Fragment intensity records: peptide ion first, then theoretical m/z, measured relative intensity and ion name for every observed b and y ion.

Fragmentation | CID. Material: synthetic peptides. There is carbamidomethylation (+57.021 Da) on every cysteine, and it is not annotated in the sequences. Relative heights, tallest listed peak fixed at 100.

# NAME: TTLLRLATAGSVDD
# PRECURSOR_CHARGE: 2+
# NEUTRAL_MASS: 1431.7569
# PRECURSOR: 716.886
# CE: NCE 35
203.103[1] b_2+,
249.072[10] y_2+,
316.187[2] b_3+,
348.140[6] y_3+,
385.250[1] b_7++,
429.271[14] b_4+,
435.172[6] y_4+,
435.774[2] b_8++,
471.293[2] b_9++,
492.194[37] y_5+,
499.803[3] b_10++,
502.754[9] y_10++,
543.319[10] b_11++,
559.296[2] y_11++,
563.231[34] y_6+,
585.372[20] b_5+,
592.854[12] b_12++,
615.838[12] y_12++,
650.367[41] b_13++,
664.278[65] y_7+,
666.362[2] y_13++,
698.456[30] b_6+,
735.316[7] y_8+,
769.493[100] b_7+,
848.400[10] y_9+,
870.541[57] b_8+,
941.578[93] b_9+,
998.599[22] b_10+,
1004.501[59] y_10+,
1085.631[22] b_11+,
1117.585[7] y_11+,
1184.700[16] b_12+,
1230.669[3] y_12+,
1299.727[1] b_13+
END

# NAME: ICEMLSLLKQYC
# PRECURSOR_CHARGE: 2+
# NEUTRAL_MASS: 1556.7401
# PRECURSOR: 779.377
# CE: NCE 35
274.122[8] b_2+,
342.112[33] y_2+,
403.165[12] b_3+,
456.236[1] y_7++,
470.170[12] y_3+,
534.205[22] b_4+,
544.796[1] b_9++,
578.299[3] y_9++,
598.265[100] y_4+,
608.825[13] b_10++,
642.820[3] y_10++,
647.289[22] b_5+,
690.357[15] b_11++,
711.349[68] y_5+,
722.835[9] y_11++,
734.321[14] b_6+,
824.433[31] y_6+,
847.405[28] b_7+,
911.466[79] y_7+,
960.489[44] b_8+,
1024.550[24] y_8+,
1088.584[15] b_9+,
1155.590[15] y_9+,
1216.643[53] b_10+,
1284.633[19] y_10+,
1379.706[62] b_11+,
1444.663[1] y_11+
END

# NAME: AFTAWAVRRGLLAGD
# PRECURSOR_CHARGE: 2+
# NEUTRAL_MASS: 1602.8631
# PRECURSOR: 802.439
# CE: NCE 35
262.103[1] y_3+,
320.160[7] b_3+,
351.201[1] y_7++,
375.187[2] y_4+,
391.198[4] b_4+,
429.251[1] y_8++,
452.245[1] b_8++,
478.785[3] y_9++,
488.271[2] y_5+,
514.304[9] y_10++,
530.296[15] b_9++,
545.293[5] y_6+,
558.807[13] b_10++,
577.277[6] b_5+,
607.344[14] y_11++,
615.349[13] b_11++,
642.862[12] y_12++,
648.314[7] b_6+,
671.891[17] b_12++,
693.386[37] y_13++,
701.394[25] y_7+,
707.409[28] b_13++,
735.920[100] b_14++,
747.382[6] b_7+,
766.920[8] y_14++,
857.495[2] y_8+,
903.484[14] b_8+,
956.564[3] y_9+,
1027.601[5] y_10+,
1059.585[7] b_9+,
1116.606[1] b_10+,
1213.680[18] y_11+,
1229.690[1] b_11+,
1284.717[1] y_12+,
1342.774[1] b_12+
END

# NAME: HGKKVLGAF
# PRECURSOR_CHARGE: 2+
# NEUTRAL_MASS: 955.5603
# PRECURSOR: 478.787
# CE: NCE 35
166.086[19] y_1+,
195.088[8] b_2+,
226.142[6] b_4++,
237.123[5] y_2+,
275.677[2] b_5++,
294.145[3] y_3+,
323.183[6] b_3+,
332.219[8] b_6++,
360.729[12] b_7++,
381.747[4] y_7++,
396.248[100] b_8++,
407.229[6] y_4+,
410.258[4] y_8++,
451.278[9] b_4+,
550.346[5] b_5+,
634.392[4] y_6+,
663.430[12] b_6+,
720.452[3] b_7+,
762.487[7] y_7+,
791.489[7] b_8+,
819.509[16] y_8+
END

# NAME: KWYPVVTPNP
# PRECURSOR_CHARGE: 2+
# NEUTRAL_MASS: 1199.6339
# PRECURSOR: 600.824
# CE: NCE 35
230.114[7] y_2+,
315.182[4] b_2+,
327.166[26] y_3+,
387.221[4] b_6++,
428.214[88] y_4+,
478.245[24] b_3+,
486.271[10] b_8++,
527.282[10] y_5+,
543.293[39] b_9++,
575.298[10] b_4+,
626.351[6] y_6+,
674.366[11] b_5+,
723.404[29] y_7+,
773.434[100] b_6+,
874.482[40] b_7+,
886.467[6] y_8+,
971.535[10] b_8+,
1072.546[5] y_9+,
1085.578[24] b_9+
END

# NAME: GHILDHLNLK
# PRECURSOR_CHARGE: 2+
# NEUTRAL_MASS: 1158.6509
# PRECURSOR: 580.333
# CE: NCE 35
195.088[51] b_2+,
260.197[5] y_2+,
268.645[1] b_5++,
308.172[58] b_3+,
337.174[1] b_6++,
370.208[1] y_6++,
374.240[14] y_3+,
393.716[4] b_7++,
421.256[13] b_4+,
426.751[1] y_7++,
450.738[16] b_8++,
483.293[9] y_8++,
487.324[10] y_4+,
507.280[11] b_9++,
536.283[32] b_5+,
551.822[13] y_9++,
624.383[48] y_5+,
673.342[10] b_6+,
739.410[45] y_6+,
786.426[17] b_7+,
852.494[100] y_7+,
900.469[13] b_8+,
965.578[71] y_8+,
1013.553[18] b_9+
END

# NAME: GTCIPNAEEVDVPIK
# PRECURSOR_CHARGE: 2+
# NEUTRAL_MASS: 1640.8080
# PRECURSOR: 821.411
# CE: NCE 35
260.197[1] y_2+,
319.107[6] b_3+,
357.250[6] y_3+,
400.232[1] y_7++,
432.191[9] b_4+,
456.318[4] y_4+,
500.271[1] y_9++,
529.244[1] b_5+,
557.293[1] y_10++,
571.345[2] y_5+,
605.819[4] y_11++,
643.287[1] b_6+,
662.361[1] y_12++,
670.413[1] y_6+,
714.324[1] b_7+,
742.377[6] y_13++,
792.901[1] y_14++,
799.456[12] y_7+,
843.367[1] b_8+,
928.499[2] y_8+,
972.409[1] b_9+,
999.536[2] y_9+,
1071.478[1] b_10+,
1113.579[1] y_10+,
1186.505[6] b_11+,
1210.631[100] y_11+,
1285.573[5] b_12+,
1323.715[1] y_12+,
1382.626[1] b_13+,
1483.746[1] y_13+,
1495.710[1] b_14+
END

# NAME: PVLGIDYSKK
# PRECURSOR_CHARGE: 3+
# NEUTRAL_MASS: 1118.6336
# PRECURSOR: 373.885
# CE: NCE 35
138.108[1] y_2++,
147.113[4] y_1+,
181.624[1] y_3++,
197.128[17] b_2+,
263.155[72] y_4++,
275.208[2] y_2+,
310.213[6] b_3+,
320.669[31] y_5++,
362.240[28] y_3+,
367.234[15] b_4+,
377.211[1] y_6++,
405.721[19] y_7++,
462.263[100] y_8++,
480.318[20] b_5+,
487.271[1] b_9++,
511.798[20] y_9++,
525.303[28] y_4+,
595.345[33] b_6+,
640.330[17] y_5+,
753.414[2] y_6+,
758.408[1] b_7+,
810.436[6] y_7+,
845.440[1] b_8+,
923.520[1] y_8+
END

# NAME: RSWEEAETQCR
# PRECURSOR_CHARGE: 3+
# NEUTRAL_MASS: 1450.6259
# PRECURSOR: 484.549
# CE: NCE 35
175.119[19] y_1+,
232.108[6] y_3++,
244.140[10] b_2+,
280.135[2] b_4++,
282.632[48] y_4++,
335.150[63] y_2+,
344.656[16] b_5++,
347.153[20] y_5++,
380.175[79] b_6++,
382.671[29] y_6++,
430.220[35] b_3+,
444.696[91] b_7++,
447.193[20] y_7++,
463.208[89] y_3+,
495.220[68] b_8++,
559.249[85] b_9++,
559.262[85] b_4+,
564.256[96] y_4+,
604.754[19] y_9++,
639.264[25] b_10++,
648.270[5] y_10++,
688.305[100] b_5+,
693.298[43] y_5+,
759.342[46] b_6+,
764.336[11] y_6+,
888.385[25] b_7+,
893.378[1] y_7+,
989.432[3] b_8+
END

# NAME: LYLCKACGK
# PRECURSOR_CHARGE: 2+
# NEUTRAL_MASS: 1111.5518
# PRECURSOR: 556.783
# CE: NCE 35
204.134[4] y_2+,
218.105[1] y_4++,
277.155[41] b_2+,
282.152[1] y_5++,
362.167[5] y_6++,
364.165[8] y_3+,
390.239[9] b_3+,
418.710[67] y_7++,
435.202[21] y_4+,
483.730[2] b_8++,
500.241[84] y_8++,
550.269[2] b_4+,
563.297[14] y_5+,
678.364[3] b_5+,
723.328[62] y_6+,
749.401[7] b_6+,
836.412[100] y_7+,
909.432[7] b_7+,
966.454[10] b_8+,
999.475[6] y_8+
END

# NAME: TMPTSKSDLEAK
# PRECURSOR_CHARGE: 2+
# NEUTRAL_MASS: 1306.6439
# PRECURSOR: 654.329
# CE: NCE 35
218.150[3] y_2+,
233.095[1] b_2+,
323.665[1] b_6++,
330.148[1] b_3+,
347.193[1] y_3+,
395.719[1] y_7++,
431.196[1] b_4+,
439.235[1] y_8++,
460.277[4] y_4+,
481.237[1] b_9++,
489.759[1] y_9++,
518.228[1] b_5+,
538.285[100] y_10++,
545.758[1] b_10++,
575.304[1] y_5+,
581.276[1] b_11++,
603.805[3] y_11++,
646.323[11] b_6+,
662.336[2] y_6+,
733.355[1] b_7+,
790.430[2] y_7+,
848.382[3] b_8+,
877.463[3] y_8+,
961.466[1] b_9+,
978.510[2] y_9+,
1075.563[16] y_10+,
1090.509[5] b_10+,
1161.546[1] b_11+,
1206.604[1] y_11+
END